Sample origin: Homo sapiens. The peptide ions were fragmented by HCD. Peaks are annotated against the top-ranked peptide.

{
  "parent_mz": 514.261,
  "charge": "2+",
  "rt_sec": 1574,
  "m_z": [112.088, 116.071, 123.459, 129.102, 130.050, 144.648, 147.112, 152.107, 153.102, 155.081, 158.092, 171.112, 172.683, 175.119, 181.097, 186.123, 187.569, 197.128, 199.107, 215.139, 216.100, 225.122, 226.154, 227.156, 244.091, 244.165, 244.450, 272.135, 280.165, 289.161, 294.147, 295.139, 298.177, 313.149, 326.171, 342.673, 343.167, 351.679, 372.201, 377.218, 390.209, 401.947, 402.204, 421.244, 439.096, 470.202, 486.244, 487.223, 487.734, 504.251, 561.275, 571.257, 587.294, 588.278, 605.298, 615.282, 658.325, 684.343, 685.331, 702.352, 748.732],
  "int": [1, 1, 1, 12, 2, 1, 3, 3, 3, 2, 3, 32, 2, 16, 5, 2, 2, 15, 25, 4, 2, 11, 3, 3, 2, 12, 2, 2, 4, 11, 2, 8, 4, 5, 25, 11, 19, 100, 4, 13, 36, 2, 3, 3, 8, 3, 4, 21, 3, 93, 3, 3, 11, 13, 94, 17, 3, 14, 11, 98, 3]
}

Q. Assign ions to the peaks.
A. 175.119 y1 +R, 289.161 y2 +N, 390.209 y3 +T, 504.251 y4 +N, 605.298 y5 +T, 702.352 y6 +P, 351.679 y6 2+, 402.204 y7 2+ +T, 225.122 b2 +[-17.0265]-QL, 326.171 b3 +T, 158.092 y1-NH3, 272.135 y2-NH3, 372.201 y3-H2O, 486.244 y4-H2O, 487.223 y4-NH3, 587.294 y5-H2O, 588.278 y5-NH3, 294.147 y5-H2O 2+, 684.343 y6-H2O, 685.331 y6-NH3, 342.673 y6-H2O 2+, 343.167 y6-NH3 2+, 197.128 a2, 298.177 a3, 171.112 int TP-CO, 181.097 int TP-H2O, 199.107 int TP, 215.139 int LT, 216.100 int TN, 295.139 int PTN-H2O, 313.149 int PTN, 112.088 imm. R-NH3

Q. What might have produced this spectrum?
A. [-17.0265]-QLTPTNTNR [confident, 99%]